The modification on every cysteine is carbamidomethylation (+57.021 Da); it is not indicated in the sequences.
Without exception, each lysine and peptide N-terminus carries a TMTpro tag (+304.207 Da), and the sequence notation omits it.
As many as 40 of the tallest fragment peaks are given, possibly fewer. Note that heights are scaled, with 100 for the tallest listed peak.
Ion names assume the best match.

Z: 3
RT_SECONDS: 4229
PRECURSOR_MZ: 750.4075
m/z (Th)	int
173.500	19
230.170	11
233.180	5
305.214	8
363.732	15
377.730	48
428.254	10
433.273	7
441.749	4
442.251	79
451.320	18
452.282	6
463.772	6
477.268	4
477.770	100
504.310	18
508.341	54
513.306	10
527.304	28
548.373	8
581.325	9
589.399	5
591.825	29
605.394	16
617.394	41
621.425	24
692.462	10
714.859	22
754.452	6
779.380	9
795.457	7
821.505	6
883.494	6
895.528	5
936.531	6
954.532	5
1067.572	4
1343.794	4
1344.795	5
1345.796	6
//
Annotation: y1 at 451.320, y2 at 508.341, y3 at 621.425, y4 at 692.462, y5 at 821.505, y6 at 936.531, y7 at 1067.572, b1 at 433.273, b2 at 504.310, b3 at 617.394, b4 at 754.452, b4++ at 377.730, b5 at 883.494, b5++ at 442.251, b6 at 954.532, b6++ at 477.770, b7++ at 527.304, b8++ at 591.825, b10++ at 714.859, b11++ at 779.380, a3 at 589.399, cleaved tag at 305.214
Peptide: QALHEAVEMDEAIGK
P(correct): 0.99
PTMs: only the fixed ones; Theoretical neutral mass: 2248.2019 Da; Precursor mass error: -0.5 ppm; Explained intensity: 78%; Bonds covered: 14 of 14; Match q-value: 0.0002; Protein: Alkaline phosphatase, tissue-nonspecific isozyme (Alpl, P08289); Order not shown by the fragments: none

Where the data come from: The analysed material came from Rattus norvegicus. Recorded for this sample: material: whole brain. The peptides come from proteins digested with trypsin. Instrument: Orbitrap Fusion (fragmentation by HCD).